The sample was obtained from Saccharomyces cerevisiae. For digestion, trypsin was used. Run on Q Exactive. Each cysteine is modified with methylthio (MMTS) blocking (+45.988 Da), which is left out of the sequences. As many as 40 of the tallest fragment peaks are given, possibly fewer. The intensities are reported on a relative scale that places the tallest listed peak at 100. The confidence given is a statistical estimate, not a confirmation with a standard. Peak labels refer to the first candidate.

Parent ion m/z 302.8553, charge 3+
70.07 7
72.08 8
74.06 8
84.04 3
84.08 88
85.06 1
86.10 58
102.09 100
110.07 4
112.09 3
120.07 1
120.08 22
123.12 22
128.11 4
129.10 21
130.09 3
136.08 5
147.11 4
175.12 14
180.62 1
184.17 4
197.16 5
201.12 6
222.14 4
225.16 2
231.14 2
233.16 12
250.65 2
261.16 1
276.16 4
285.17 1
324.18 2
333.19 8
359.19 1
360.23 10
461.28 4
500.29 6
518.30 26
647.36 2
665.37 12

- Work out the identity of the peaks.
  imm K-NH3 at 84.08, imm L/I at 86.10, y5 at 518.30, imm F at 120.08, y1 at 175.12, y6 at 665.37, y3 at 360.23, y6(2+) at 333.19, imm T at 74.06, y5-H2O at 500.29, y4 at 461.28, y4-H2O(2+) at 222.14, imm R-NH3 at 112.09, y5-H2O(2+) at 250.65, y6-H2O at 647.36, y6-H2O(2+) at 324.18, y4(2+) at 231.14, b2-NH3 at 225.16, y3(2+) at 180.62

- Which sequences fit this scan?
  KIFGTGKR
Posterior probability: 99%

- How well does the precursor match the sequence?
  -0.7 ppm, based on a calculated m/z of 302.8555.

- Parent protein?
  Small ribosomal subunit protein eS24A (RPS24A, P0CX31), residues 117 to 124.

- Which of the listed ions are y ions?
  y1, y3, y4, y5 and y6.